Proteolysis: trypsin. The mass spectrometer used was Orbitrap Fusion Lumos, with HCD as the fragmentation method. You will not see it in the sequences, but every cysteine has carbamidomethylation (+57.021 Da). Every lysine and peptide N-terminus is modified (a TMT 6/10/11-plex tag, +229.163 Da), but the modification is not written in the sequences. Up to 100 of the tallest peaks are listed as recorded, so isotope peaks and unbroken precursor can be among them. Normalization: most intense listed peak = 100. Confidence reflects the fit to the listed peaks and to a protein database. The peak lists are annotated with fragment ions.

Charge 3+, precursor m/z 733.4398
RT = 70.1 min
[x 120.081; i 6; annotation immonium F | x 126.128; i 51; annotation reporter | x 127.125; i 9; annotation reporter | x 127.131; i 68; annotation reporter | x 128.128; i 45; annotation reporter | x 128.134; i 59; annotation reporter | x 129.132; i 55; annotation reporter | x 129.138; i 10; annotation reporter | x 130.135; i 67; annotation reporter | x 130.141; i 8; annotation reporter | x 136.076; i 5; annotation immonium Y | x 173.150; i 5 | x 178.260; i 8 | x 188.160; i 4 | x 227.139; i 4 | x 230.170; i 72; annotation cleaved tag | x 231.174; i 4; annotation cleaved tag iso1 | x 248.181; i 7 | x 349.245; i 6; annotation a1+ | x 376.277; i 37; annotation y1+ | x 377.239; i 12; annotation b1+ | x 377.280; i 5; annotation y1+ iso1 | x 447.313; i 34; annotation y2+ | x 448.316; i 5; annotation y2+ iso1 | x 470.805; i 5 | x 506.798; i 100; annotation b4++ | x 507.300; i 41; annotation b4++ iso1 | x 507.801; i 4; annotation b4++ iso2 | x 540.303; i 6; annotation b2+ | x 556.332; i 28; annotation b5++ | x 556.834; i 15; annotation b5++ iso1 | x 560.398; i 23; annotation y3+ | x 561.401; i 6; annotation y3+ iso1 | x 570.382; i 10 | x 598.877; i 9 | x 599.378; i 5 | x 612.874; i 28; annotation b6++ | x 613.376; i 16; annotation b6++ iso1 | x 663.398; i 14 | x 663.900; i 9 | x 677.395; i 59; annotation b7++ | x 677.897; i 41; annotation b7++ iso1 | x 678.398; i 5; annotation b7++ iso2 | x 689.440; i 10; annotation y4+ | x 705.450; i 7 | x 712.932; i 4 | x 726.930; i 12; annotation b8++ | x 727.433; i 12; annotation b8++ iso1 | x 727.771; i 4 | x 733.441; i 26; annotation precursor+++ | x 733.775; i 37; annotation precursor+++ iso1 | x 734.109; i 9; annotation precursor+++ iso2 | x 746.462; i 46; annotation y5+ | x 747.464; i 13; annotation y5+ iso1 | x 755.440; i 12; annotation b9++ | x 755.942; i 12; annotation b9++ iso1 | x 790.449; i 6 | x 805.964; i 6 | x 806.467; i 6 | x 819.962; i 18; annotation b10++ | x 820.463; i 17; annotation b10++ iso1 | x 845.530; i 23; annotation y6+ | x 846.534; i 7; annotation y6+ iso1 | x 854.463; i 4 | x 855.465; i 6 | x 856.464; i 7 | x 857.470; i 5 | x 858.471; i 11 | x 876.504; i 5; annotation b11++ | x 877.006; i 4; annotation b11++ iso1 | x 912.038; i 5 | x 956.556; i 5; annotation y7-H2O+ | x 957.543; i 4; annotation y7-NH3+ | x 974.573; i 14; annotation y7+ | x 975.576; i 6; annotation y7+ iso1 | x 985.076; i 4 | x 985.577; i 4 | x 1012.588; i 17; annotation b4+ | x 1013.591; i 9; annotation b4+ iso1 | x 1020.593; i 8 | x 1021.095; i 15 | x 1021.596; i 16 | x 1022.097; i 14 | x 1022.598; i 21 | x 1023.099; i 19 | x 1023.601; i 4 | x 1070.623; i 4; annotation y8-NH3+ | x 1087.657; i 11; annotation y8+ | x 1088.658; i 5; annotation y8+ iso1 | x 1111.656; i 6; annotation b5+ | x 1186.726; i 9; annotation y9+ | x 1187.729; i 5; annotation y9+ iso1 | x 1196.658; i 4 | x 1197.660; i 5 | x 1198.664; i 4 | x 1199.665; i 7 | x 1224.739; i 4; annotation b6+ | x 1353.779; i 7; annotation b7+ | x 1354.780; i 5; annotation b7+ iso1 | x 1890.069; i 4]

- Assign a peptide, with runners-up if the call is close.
  FYKDVLEVGELAK [99%]

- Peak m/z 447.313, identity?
  The ion y2+ accounts for m/z 447.313: the last 2 residues (AK), charge 1+.

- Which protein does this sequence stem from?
  N-alpha-acetyltransferase 50 (I79_003540, G3H065), residues 122 to 134 (other genes whose proteins hold it: 1).